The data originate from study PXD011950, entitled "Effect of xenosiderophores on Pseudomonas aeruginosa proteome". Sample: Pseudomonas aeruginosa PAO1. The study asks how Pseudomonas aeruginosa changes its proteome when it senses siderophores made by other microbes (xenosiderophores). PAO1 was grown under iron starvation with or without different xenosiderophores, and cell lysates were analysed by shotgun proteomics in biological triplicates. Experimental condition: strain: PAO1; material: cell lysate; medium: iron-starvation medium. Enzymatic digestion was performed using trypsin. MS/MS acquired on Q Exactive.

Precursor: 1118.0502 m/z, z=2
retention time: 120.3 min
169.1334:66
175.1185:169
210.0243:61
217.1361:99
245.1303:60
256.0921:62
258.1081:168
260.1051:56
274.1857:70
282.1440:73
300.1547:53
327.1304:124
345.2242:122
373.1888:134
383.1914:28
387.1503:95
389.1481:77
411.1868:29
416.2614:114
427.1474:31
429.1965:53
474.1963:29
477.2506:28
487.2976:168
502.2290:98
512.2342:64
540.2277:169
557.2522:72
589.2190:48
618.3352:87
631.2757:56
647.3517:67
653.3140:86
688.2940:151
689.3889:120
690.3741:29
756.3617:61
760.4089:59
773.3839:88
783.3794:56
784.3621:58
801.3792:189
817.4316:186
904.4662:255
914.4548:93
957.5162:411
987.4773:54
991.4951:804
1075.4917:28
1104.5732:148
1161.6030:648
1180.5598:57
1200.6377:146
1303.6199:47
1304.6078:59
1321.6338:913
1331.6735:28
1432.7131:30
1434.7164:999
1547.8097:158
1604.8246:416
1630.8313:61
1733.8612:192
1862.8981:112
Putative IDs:
* LMQEEGILC(+57.02)GISSGAAMAAAVR - 99%
Mods: carbamidomethylation on C9; Molecular formula: C92H159N27O31S3; Monoisotopic mass: 2234.0857 Da; Precursor error: +0.0 ppm; Cleavages seen: 19 of 21; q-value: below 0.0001; Protein match: Cysteine synthase (cysK, Q9I0D3); Residues: 263-284; Species: Pseudomonas aeruginosa; Measured neutral mass: 2234.086 Da; Residues the ladder does not order: L1-M2
Peak identities: 175.1185 = y1; 274.1857 = y2; 345.2242 = y3; 416.2614 = y4; 487.2976 = y5; 618.3352 = y6; 760.4089 = y8; 817.4316 = y9; 904.4662 = y10; 991.4951 = y11; 1104.5732 = y12; 1161.6030 = y13; 1321.6338 = y14; 1434.7164 = y15; 1547.8097 = y16; 1604.8246 = y17; 1733.8612 = y18; 1862.8981 = y19; 245.1303 = b2; 373.1888 = b3; 502.2290 = b4; 631.2757 = b5; 688.2940 = b6; 801.3792 = b7; 914.4548 = b8; 1303.6199 = y14-H2O; 1304.6078 = y14-NH3; 987.4773 = y20-NH3++; 783.3794 = b7-H2O; 784.3621 = b7-NH3; 217.1361 = a2; 773.3839 = a7; 258.1081 = int QE; 260.1051 = int MQ; 282.1440 = int EGI-H2O; 300.1547 = int EGI; 387.1503 = int QEE; 389.1481 = int MQE; 429.1965 = int EEGI